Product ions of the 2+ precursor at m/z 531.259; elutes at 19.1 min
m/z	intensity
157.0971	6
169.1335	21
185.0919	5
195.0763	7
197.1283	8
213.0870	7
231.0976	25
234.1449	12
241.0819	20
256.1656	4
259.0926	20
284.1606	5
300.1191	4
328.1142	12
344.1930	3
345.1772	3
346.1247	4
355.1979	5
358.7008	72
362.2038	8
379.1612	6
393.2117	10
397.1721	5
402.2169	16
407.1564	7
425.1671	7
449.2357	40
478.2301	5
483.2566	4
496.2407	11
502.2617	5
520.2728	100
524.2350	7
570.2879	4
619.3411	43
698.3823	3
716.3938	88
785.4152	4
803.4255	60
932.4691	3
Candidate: EESPVASQSK (confidence 0.99)
Modifications: none | Calculated monoisotopic mass: 1060.5037 Da | Explained intensity: 92% | Bonds covered: 8 of 9 | Cleavage: one end was not made by the enzyme
Peak identities: 157.0971 is internal SP-CO; 169.1335 is internal PV-CO; 185.0919 is internal SP; 197.1283 is internal PV; 231.0976 is a2+; 234.1449 is y2+; 241.0819 is b2-H2O+; 259.0926 is b2+; 284.1606 is internal SPV; 328.1142 is b3-H2O+; 344.1930 is y3-H2O+; 345.1772 is y3-NH3+; 346.1247 is b3+; 355.1979 is internal SPVA; 358.7008 is y7++; 362.2038 is y3+; 393.2117 is y8-H2O++; 402.2169 is y8++; 425.1671 is b4-H2O+; 449.2357 is y4+; 483.2566 is internal PVASQ; 502.2617 is y5-H2O+; 520.2728 is y5+; 524.2350 is b5-H2O+; 570.2879 is internal PVASQS; 619.3411 is y6+; 698.3823 is y7-H2O+; 716.3938 is y7+; 785.4152 is y8-H2O+; 803.4255 is y8+; 932.4691 is y9+

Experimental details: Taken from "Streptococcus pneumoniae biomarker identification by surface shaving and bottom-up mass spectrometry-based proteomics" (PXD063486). This sample is of Streptococcus pneumoniae origin. Sample details: strain: CCUG 17113; material: intact cells (surface-shaved peptides); medium: Columbia agar with 5% horse blood; time: 18 h (stationary phase); extract: trypsin surface shaving; method: Orbitrap Fusion Lumos, DDA. Protease: trypsin.